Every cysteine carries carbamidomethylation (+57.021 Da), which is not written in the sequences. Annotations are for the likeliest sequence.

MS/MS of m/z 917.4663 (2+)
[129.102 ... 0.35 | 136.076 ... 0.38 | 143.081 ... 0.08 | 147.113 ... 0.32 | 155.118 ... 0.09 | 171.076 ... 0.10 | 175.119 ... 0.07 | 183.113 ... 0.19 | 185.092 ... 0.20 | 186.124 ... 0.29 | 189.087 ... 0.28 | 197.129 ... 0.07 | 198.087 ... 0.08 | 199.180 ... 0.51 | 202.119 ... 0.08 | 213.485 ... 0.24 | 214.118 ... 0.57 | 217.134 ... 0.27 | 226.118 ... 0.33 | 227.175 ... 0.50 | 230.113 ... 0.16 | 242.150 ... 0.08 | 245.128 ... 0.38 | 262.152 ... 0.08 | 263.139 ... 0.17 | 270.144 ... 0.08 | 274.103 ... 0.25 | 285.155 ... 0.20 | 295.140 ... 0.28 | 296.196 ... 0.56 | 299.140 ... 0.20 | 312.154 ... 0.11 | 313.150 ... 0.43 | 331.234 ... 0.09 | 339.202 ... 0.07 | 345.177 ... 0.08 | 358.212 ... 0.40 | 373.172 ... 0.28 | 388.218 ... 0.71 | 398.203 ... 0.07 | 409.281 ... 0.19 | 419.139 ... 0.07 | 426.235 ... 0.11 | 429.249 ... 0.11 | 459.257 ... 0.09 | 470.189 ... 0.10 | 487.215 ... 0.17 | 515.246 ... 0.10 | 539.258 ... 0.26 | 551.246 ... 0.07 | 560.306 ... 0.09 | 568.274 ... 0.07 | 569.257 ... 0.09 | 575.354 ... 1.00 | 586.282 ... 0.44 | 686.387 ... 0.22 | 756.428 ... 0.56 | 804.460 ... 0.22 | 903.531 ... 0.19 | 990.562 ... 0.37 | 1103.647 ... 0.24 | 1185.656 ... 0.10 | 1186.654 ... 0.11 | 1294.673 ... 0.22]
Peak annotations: y1 at 147.113 | y3 at 331.234 | y5 at 575.354 | y7 at 804.460 | y8 at 903.531 | y9 at 990.562 | y10 at 1103.647 | b2 at 189.087 | b4 at 419.139 | y1-H2O at 129.102 | y6-NH3 at 686.387 | b2-H2O at 171.076 | int PSQ-H2O at 295.140 | int PSQ at 313.150 | int PFI at 358.212 | int PSQL at 426.235 | int PFIA at 429.249
Possible peptides:
1. STDDPSQLSVTQPFIAK [confident]
Monoisotopic mass: 1832.9156 Da
Explained intensity: 32%
Bond coverage: 9 of 16
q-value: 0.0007
Protein match: Bud neck protein 5 (BNI5, P53890)
Organism: Saccharomyces cerevisiae
Order taken from the database: S1-T2, P5-Q7, T11-Q12, P13-F14, I15-A16

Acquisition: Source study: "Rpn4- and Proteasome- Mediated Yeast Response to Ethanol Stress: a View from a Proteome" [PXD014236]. Species of origin: Saccharomyces cerevisiae. Cells lysed by sonication in ProteaseMAX, reduced, alkylated, trypsin digested, desalted on Oasis HLB. Nano LC C18 (120 min gradient) on Q Exactive HF, DDA top 15. The digesting enzyme was trypsin. Acquired on Q Exactive HF.